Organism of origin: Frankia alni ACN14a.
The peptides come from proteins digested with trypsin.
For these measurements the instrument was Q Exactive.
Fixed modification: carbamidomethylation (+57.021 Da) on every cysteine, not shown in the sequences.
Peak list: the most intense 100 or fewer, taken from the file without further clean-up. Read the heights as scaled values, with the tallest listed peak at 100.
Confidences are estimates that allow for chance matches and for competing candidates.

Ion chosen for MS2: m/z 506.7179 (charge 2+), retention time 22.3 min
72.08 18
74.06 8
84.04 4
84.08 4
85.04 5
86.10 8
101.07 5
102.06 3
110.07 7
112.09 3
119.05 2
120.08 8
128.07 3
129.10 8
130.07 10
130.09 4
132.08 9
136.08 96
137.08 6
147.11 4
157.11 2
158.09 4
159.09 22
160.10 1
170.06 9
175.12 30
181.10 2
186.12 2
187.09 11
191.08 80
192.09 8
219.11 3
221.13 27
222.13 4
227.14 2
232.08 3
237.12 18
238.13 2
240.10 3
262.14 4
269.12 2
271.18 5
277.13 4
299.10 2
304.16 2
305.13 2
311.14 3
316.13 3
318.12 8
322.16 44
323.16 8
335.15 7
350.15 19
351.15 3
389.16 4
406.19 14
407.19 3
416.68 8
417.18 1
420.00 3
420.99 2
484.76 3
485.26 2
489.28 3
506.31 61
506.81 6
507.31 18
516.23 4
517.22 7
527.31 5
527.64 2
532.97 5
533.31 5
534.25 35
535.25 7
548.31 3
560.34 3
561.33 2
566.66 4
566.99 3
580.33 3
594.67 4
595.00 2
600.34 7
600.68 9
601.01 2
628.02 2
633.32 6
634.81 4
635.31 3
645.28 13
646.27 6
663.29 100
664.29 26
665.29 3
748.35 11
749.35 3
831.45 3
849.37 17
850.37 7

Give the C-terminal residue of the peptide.
R (arginine).

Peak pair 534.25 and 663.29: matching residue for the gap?
A difference of 129.04 is observed; it matches glutamate (E), residue mass 129.04.

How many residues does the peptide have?
Number of residues: 7.

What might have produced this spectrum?
YWEQACR (secure)

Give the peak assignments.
{"84.04": "Imm-E-H2O", "101.07": "Imm-Q", "102.06": "Imm-E", "112.09": "Imm-R-NH3", "136.08": "Imm-Y", "137.08": "Imm-Y 13C", "157.11": "y1-H2O", "158.09": "y1-NH3", "159.09": "Imm-W", "160.10": "Imm-W 13C", "175.12": "y1", "232.08": "internal AC", "316.13": "internal WE", "318.12": "y2-NH3", "322.16": "a2", "323.16": "a2 13C", "335.15": "y2", "350.15": "b2", "351.15": "b2 13C", "389.16": "y3-NH3", "406.19": "y3", "407.19": "y3 13C", "416.68": "y6-NH3²⁺", "417.18": "y6-NH3²⁺ 13C", "517.22": "y4-NH3", "534.25": "y4", "535.25": "y4 13C", "645.28": "y5-H2O", "646.27": "y5-NH3", "663.29": "y5", "664.29": "y5 13C", "849.37": "y6", "850.37": "y6 13C"}

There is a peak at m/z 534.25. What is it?
For m/z 534.25, the assignment is y4: the last 4 residues (QACR), charge 1+.

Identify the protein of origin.
Formyl-CoA transferase (FRAAL0382, Q0RTP0), residues 275 to 281.